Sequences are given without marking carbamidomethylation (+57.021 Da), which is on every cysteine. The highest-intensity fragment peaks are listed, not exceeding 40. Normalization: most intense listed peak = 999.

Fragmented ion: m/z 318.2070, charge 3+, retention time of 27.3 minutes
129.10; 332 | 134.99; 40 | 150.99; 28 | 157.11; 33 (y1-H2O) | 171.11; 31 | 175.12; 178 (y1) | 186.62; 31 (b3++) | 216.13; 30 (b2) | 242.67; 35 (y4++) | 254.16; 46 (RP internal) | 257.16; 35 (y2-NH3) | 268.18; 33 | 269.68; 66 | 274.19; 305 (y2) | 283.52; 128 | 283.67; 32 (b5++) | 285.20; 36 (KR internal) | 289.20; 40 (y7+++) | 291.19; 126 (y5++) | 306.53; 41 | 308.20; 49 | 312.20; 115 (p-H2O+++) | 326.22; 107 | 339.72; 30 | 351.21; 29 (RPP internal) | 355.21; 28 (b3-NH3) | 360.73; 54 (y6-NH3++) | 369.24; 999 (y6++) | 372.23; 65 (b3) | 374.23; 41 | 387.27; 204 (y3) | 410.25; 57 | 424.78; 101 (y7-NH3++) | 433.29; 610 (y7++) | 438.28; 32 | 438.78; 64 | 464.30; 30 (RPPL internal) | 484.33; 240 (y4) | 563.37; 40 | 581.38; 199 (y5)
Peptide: SKRPPLVR
Probability correct: 0.99
Mods: none | Monoisotopic mass: 951.5978 Da | Precursor mass error: +1.5 ppm | Explained intensity: 76% | Bond coverage: 7 of 7 | Source protein: RELT-like protein 2 (RELL2, Q8NC24) | Protein positions: 138-145 | Protein's organism: Homo sapiens | Order not fixed by the main ion series: none

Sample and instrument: Origin (species): Homo sapiens. Enzyme used for proteolysis: trypsin. Fragmentation was done with HCD.